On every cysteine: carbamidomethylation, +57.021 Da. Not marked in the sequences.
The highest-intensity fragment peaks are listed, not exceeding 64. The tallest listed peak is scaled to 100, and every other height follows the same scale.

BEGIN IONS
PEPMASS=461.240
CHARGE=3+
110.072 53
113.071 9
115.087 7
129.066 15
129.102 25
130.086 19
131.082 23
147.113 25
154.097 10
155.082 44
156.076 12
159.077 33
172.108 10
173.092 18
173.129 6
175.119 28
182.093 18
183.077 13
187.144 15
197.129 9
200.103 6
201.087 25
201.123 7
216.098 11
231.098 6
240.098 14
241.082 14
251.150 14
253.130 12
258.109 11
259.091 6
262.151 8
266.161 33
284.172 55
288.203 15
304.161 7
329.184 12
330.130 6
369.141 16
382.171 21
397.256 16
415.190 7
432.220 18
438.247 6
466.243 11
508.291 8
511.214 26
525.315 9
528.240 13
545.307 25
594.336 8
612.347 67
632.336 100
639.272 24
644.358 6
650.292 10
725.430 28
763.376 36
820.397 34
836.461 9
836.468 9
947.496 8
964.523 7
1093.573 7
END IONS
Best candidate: QAAEEQLSQIHK
Estimated confidence: firm, 99%
Modified residues: none
Chemical formula: C58H96N18O21
Calculated monoisotopic mass: 1380.6997 Da
Intensity explained: 45%
Backbone bonds with an ion: 7 of 11
Order not shown by the fragments: Q1-A2, A3-Q6
Labelled peaks: 110.072 Imm-H; 129.102 y1-H2O; 130.086 y1-NH3; 147.113 y1; 172.108 a2; 182.093 b2-H2O; 183.077 b2-NH3; 200.103 b2; 253.130 b3-H2O; 266.161 y2-H2O; 284.172 y2; 329.184 internal-QLS; 330.130 internal-AEE; 382.171 b4-H2O; 397.256 y3; 466.243 internal-SQIH; 508.291 y4-NH3; 511.214 b5-H2O; 525.315 y4; 594.336 y5-H2O; 612.347 y5; 639.272 b6-H2O; 725.430 y6; 836.461 y7-NH3; 964.523 y8-H2O; 1093.573 y9-H2O

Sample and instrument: Species in the dataset: Spodoptera frugiperda and Trichoplusia ni. Sample conditions: strain: Sf21; material: cells; extract: tryptic peptides, high pH reversed-phase prefractionated; method: MaxQuant Andromeda peak list, HCD FTMS. Proteins were cut into peptides with trypsin. Where isotope peaks gave a fragment's charge, it was converted to its singly charged m/z.